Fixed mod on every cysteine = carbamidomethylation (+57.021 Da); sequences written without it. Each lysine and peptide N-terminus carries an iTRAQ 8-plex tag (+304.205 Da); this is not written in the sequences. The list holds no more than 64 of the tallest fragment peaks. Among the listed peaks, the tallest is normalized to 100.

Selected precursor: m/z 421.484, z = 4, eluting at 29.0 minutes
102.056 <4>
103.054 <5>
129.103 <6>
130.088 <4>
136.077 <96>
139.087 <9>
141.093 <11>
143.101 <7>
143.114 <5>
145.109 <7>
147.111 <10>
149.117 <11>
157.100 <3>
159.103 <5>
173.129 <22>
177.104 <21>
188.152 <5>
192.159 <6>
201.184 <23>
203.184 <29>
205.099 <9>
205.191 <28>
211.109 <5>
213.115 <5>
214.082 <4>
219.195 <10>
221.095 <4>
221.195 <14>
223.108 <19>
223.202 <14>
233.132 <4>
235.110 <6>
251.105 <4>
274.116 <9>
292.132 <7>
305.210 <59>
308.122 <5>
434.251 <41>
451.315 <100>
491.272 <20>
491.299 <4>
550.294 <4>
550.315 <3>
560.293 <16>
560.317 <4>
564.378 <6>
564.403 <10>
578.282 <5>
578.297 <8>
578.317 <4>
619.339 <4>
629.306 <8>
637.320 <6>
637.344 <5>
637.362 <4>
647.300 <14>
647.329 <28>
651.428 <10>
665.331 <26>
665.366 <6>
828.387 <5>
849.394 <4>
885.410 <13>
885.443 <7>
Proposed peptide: EGSSYGFSLK, very strong, 99%
PTMs: only the fixed ones | Formula: C62[13C]14H119N17[15N]2O23 | Intensity explained: 52% | Cleavages seen: 9 of 9 | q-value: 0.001 | Source protein: PDZ domain-containing protein (PDZK1, A0ABI7ZKX1) | Measured neutral mass: 1681.907 Da | Order not shown by the fragments: none
Annotation: immonium Y at 136.077, intact tag at 305.210, internal SYG at 308.122, b1 at 434.251, y1 at 451.315, b2 at 491.272, a3 at 550.315, b3-H2O at 560.293, y2 at 564.403, b3 at 578.297, a4 at 637.344, b4-H2O at 647.329, y3 at 651.428, b4 at 665.331, b5 at 828.387, b6 at 885.410

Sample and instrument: The sample analysed here came from Felis catus. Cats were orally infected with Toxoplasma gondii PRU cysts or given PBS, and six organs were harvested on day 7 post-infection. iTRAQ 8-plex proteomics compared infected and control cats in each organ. Conditions of this sample: time: 7 days post-infection. Digest: trypsin. Instrument = TripleTOF 5600.